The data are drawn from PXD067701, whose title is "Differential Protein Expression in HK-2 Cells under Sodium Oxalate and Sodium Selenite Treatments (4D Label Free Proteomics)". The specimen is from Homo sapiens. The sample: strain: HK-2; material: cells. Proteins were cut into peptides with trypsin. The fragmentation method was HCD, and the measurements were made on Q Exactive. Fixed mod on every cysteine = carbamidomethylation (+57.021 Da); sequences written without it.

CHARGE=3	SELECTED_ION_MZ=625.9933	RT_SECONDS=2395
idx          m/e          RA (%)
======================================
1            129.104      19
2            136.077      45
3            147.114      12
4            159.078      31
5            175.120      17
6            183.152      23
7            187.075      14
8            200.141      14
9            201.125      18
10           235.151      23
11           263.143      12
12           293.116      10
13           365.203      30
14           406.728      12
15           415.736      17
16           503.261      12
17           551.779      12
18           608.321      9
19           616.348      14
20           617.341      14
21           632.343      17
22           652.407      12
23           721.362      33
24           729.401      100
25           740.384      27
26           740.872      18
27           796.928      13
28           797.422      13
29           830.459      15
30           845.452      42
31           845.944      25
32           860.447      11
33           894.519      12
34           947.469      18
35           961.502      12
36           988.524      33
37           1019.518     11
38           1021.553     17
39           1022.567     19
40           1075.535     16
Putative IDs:
1. DAPIGPHLQSMPSEQIR | 99%
Mods: none
Elemental formula: C80H130N24O26S
Theoretical neutral mass: 1874.9309 Da
Precursor mass error: +14.5 ppm
Protein: Eukaryotic translation initiation factor 3 subunit A (EIF3A, Q14152)
Location: 504-520
Species: Homo sapiens
Annotated peaks: [(159.078, "a2"), (175.120, "y1"), (187.075, "b2"), (365.203, "y6^2+"), (632.343, "y5"), (729.401, "y6"), (740.384, "y13^2+"), (796.928, "y14^2+"), (845.452, "y15^2+"), (860.447, "y7"), (947.469, "y8"), (1075.535, "y9")]